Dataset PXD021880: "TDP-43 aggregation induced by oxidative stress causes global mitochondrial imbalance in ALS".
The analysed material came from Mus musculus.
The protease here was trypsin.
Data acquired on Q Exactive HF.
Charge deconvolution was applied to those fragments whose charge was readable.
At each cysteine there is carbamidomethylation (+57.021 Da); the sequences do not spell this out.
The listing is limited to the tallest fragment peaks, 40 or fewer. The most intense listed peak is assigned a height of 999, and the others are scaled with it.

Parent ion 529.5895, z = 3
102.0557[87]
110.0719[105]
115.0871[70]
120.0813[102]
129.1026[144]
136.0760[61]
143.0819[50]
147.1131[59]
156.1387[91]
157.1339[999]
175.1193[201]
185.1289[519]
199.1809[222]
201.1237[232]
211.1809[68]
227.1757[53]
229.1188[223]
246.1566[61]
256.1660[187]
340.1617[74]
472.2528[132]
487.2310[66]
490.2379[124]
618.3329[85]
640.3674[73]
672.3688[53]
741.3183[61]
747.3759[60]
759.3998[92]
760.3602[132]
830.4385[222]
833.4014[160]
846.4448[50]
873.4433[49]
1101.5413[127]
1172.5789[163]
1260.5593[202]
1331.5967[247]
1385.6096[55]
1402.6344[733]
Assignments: 157.1339 [a2+], 1402.6344 [y13+], 185.1289 [b2+], 1331.5967 [y12+], 201.1237 [internal-VE-CO], 229.1188 [internal-VE], 1260.5593 [y11+], 175.1193 [y1+], 256.1660 [b3+], 490.2379 [y4+], 102.0557 [immonium E], 618.3329 [y5+], 115.0871 [internal-AA-CO], 741.3183 [b8+], 136.0760 [immonium Y], 747.3759 [y6+], 1385.6096 [y13-NH3+], 846.4448 [y7+], 143.0819 [internal-AA]
Possible identities:
#1 ALAAGGYDVEKNNSR with a sodium ion in place of a proton (+21.982 Da); the site is not settled, 90%
Observed mass: 1585.747 Da